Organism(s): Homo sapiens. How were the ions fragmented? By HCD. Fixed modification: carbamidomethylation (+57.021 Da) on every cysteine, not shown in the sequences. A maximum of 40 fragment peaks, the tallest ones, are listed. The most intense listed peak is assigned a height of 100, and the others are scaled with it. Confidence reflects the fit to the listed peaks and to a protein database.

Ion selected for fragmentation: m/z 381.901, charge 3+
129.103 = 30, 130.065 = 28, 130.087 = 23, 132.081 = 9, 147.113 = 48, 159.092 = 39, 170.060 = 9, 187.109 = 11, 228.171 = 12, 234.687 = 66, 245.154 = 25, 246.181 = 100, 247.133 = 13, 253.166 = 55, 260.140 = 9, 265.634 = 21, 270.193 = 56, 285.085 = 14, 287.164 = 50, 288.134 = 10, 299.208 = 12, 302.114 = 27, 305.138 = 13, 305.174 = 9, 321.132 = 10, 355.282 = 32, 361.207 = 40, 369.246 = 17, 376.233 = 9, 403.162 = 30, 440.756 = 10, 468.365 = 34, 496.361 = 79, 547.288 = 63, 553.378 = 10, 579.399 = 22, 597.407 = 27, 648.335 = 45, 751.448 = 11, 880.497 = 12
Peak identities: y1-H2O (129.10) | y1-NH3 (130.09) | y1 (147.11) | immonium W (159.09) | y2-H2O (228.17) | y2 (246.18) | b2-NH3 (253.17) | int. TW-CO (260.14) | y4-NH3++ (265.63) | b2 (270.19) | int. TW (288.13) | b5++ (299.21) | int. WD (302.11) | a3 (355.28) | y3 (361.21) | int. TWD (403.16) | b7-H2O++ (440.76) | a4 (468.37) | b4 (496.36) | y4 (547.29) | b5-H2O (579.40) | b5 (597.41) | y5 (648.34) | b7-H2O (880.50)
Top candidate: IRLLTWDVK (prob. 0.99)
PTMs: none
Formula: C54H90N14O13
Theoretical neutral mass: 1142.6812 Da
Backbone bonds with an ion: 6 of 8
From protein: Haloacid dehalogenase-like hydrolase domain-containing protein 3 (HDHD3, Q9BSH5)
Residues whose order the peaks leave open: I1-R2